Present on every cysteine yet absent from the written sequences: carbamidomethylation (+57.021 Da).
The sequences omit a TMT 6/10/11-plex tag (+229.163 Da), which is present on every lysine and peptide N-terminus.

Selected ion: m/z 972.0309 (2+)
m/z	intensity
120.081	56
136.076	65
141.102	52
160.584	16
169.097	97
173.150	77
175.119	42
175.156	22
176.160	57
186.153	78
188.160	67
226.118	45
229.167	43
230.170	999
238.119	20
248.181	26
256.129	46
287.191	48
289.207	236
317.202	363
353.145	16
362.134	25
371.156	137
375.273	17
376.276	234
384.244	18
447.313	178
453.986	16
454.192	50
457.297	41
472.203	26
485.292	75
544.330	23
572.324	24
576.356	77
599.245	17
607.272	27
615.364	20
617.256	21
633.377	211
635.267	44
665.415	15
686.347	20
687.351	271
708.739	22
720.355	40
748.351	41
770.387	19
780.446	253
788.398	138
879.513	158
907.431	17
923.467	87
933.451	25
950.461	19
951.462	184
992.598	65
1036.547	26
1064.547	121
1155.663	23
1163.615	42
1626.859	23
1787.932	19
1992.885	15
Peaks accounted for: 230.170 (whole tag), 317.202 (b1+), 687.351 (b5+), 780.446 (y5+), 289.207 (a1+), 376.276 (y1+), 633.377 (y4+), 951.462 (b7+), 447.313 (y2+), 879.513 (y6+), 788.398 (b6+), 371.156 (int. PASD), 1064.547 (b8+), 169.097 (int. PA), 923.467 (a7+), 576.356 (y3+), 485.292 (b3+), 992.598 (y7+), 136.076 (imm. Y), 120.081 (imm. F), 141.102 (int. PA-CO), 256.129 (int. PAS), 635.267 (int. PASDTY), 1163.615 (b9+), 457.297 (a3+), 472.203 (int. PASDT), 1036.547 (a8+), 933.451 (b7-H2O+), 572.324 (b4+), 1155.663 (y8+), 1626.859 (y13+), 544.330 (a4+), 615.364 (y4-H2O+), 238.119 (int. PAS-H2O), 770.387 (b6-H2O+)
Proposed sequence: SPASDTYIVFGEAK
Match probability: 99%
Molecular formula: C83[13C]8H141N17[15N]2O27; Error: +1.0 ppm; Intensity explained: 83%; Cleavages seen: 12 of 13; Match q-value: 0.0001; Protein: Nascent polypeptide-associated complex subunit alpha (Naca, Q60817); Protein positions: 114-127; Taxon: Mus musculus

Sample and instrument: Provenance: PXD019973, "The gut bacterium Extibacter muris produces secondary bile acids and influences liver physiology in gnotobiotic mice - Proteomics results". The specimen is from Mus musculus. Recorded for this sample: material: liver. The enzyme used for digestion was trypsin. MS/MS acquired on Q Exactive HF.